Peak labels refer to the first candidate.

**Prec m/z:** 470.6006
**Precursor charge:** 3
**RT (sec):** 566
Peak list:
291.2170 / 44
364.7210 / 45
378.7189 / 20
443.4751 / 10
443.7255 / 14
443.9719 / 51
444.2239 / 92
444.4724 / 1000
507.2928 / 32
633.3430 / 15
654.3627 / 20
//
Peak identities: y1 +K(itraq4) at 291.2170; y3 +TD at 507.2928; y4 +F at 654.3627; b4 2+ at 378.7189
Proposed sequence: (itraq4)-DK(itraq4)SHFTDK(itraq4)
Confidence: highly likely
Error: +8.8 ppm
Bond coverage: 3 of 7
From protein: Eukaryotic peptide chain release factor subunit 1 (ETF1, P62495)
Protein's organism: Homo sapiens

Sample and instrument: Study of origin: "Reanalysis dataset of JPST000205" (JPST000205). Source species: Homo sapiens. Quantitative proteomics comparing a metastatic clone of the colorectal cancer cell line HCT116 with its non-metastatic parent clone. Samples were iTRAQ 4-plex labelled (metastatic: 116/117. Sample details: strain: HCT116; material: cells; health: colorectal cancer; itraq mix: metastatic clone (116, 117) vs non-metastatic parent clone (114, 115). enzyme=trypsin. The instrument used was LTQ Orbitrap Velos.